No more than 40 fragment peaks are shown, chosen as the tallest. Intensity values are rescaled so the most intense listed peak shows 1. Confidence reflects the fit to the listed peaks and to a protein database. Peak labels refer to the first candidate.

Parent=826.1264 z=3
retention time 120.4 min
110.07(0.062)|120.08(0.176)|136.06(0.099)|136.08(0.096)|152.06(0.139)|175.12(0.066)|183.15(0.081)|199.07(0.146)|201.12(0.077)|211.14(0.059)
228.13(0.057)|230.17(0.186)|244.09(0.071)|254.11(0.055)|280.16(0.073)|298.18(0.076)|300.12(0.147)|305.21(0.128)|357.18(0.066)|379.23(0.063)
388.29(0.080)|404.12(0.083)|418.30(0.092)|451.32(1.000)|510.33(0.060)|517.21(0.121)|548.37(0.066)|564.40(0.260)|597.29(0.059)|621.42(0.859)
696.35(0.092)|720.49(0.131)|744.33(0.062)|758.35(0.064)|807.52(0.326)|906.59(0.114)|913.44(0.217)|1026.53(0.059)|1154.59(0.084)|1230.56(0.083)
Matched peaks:
internal PL-CO	183.15
b2-H2O	199.07
internal LS	201.12
internal PL	211.14
internal QV	228.13
internal GAD	244.09
internal PLS-H2O	280.16
internal PLS	298.18
b3-H2O	300.12
whole tag	305.21
internal DIQ	357.18
internal C[+57.0215]GAD	404.12
y1	451.32
internal PLSVL	510.33
y2	564.40
b6-H2O	597.29
y3	621.42
b7-H2O	696.35
y4	720.49
y5	807.52
y6	906.59
b12	1230.56
Peptide: DTTPLSVLC[+57.0215]GADIQVVSVGIK[+304.2071]
Assignment confidence: 0.90
Modified residues: carbamidomethylation on C9 and a TMTpro tag on K21 | Formula: C102[13C]7H187N25[15N]2O35S | Explained intensity: 69% | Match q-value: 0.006 | From protein: Collagen alpha-1(VI) chain (Col6a1, Q04857) | Protein positions: 736-756 | Organism: Mus musculus | Observed mass: 2475.357 Da

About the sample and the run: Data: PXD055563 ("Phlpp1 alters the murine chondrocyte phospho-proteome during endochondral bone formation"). Source organism: Mus musculus. Recorded for this sample: material: chondrocytes; extract: phosphopeptide enriched (Fe-NTA); fraction: 06. The protease here was trypsin. Spectrometer: Orbitrap Fusion Lumos.